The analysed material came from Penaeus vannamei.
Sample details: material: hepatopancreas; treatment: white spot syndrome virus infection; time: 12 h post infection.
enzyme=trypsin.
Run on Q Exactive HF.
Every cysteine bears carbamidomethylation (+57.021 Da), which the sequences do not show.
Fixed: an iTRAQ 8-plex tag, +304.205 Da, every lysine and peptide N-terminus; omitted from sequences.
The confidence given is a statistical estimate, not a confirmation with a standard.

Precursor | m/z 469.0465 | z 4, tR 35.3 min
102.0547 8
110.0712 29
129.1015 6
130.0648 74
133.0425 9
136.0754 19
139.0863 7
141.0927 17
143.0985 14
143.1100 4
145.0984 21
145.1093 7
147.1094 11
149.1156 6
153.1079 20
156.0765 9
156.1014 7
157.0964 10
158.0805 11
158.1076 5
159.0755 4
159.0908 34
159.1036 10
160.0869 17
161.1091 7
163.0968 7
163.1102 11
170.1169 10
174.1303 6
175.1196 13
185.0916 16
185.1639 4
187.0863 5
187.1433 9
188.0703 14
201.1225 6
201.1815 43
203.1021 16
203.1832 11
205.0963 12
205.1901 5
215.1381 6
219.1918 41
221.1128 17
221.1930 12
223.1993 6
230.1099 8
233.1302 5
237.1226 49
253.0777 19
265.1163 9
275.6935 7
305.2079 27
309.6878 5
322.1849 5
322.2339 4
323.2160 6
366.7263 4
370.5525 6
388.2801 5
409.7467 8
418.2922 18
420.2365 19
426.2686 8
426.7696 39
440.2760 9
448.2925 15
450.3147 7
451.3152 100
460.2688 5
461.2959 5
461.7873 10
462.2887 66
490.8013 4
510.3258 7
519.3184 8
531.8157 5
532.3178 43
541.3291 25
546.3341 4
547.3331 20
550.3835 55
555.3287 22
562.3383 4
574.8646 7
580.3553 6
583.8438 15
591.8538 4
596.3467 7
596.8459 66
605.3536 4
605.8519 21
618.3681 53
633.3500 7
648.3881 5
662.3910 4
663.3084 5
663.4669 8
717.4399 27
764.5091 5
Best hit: DKAWTIVK
Est. probability: 0.99
Elemental formula: C66[13C]21H145N20[15N]3O21; Bond coverage: 7 of 7; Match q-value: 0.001; Measured neutral mass: 1872.157 Da; Residues the ladder does not order: none
Fragment matches:
m/z 159.0908: imm W
m/z 275.6935: y2(2+)
m/z 305.2079: intact tag
m/z 420.2365: b1
m/z 426.7696: b2(2+)
m/z 451.3152: y1
m/z 462.2887: b3(2+)
m/z 550.3835: y2
m/z 555.3287: b4(2+)
m/z 596.8459: b5-18(2+)
m/z 605.8519: b5(2+)
m/z 662.3910: b6(2+)
m/z 663.4669: y3
m/z 764.5091: y4